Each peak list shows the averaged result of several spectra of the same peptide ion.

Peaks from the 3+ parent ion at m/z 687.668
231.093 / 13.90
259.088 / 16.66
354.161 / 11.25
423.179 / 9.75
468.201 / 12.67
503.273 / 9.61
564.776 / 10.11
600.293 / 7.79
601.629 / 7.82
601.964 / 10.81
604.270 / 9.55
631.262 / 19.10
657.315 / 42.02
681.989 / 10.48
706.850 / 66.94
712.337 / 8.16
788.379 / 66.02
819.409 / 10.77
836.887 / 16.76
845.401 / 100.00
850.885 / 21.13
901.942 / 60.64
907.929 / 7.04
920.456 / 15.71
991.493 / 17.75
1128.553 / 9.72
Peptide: EEINYVNAHATSTQAGDLK, probability 99%
PTMs: none; Calculated mass: 2059.9811 Da; Share of listed intensity explained: 91%; Residues the ladder does not order: S12-Q14, A15-K19
Fragment annotation: y5 = 503.273, y8 = 819.409, y9 = 920.456, y10 = 991.493, y11 = 1128.553, y11^2 = 564.776, y12^2 = 600.293, y13^2 = 657.315, y14^2 = 706.850, y15^2 = 788.379, y16^2 = 845.401, y17^2 = 901.942, y17^3 = 601.629, b2 = 259.088, y16-NH3^2 = 836.887, b3-H2O = 354.161, b4-H2O = 468.201, b5-H2O = 631.262, a2 = 231.093, precursor-NH3^3 = 681.989, y17^3 M+1 = 601.964

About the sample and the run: Sampled organism(s): Zea mays. How were the ions fragmented? By CID.